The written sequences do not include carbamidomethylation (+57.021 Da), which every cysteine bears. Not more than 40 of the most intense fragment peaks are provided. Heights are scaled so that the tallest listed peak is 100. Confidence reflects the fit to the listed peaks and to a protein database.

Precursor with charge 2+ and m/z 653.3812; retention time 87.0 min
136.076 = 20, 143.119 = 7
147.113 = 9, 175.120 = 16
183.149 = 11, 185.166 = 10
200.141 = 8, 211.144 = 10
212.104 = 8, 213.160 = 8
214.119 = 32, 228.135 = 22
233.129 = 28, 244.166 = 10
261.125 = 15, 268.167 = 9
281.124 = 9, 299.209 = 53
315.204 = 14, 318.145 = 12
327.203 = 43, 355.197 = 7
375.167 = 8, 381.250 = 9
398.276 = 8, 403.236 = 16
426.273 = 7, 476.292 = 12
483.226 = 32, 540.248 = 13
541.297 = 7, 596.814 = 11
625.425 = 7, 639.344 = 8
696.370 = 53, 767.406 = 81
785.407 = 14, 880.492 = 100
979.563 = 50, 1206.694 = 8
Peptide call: VGGLVLAGYTVTR
Confidence in the match: 0.99
Modifications: none | Explained intensity: 64% | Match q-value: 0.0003
Ions assigned:
m/z 136.076: Imm-Y
m/z 175.120: y_1
m/z 185.166: internal LV-CO
m/z 213.160: internal LV
m/z 214.119: b_3
m/z 228.135: internal GGL
m/z 299.209: a_4
m/z 327.203: b_4
m/z 398.276: a_5
m/z 426.273: b_5
m/z 639.344: y_5
m/z 696.370: y_6
m/z 767.406: y_7
m/z 880.492: y_8
m/z 979.563: y_9
m/z 1206.694: y_12

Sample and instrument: Derived from Bombyx mori. The sample: material: whole animal; time: pupa, day 3 post-pupation; stage: pupa. The proteins were cleaved with trypsin. Recorded with HCD fragmentation (instrument: Orbitrap Exploris 480).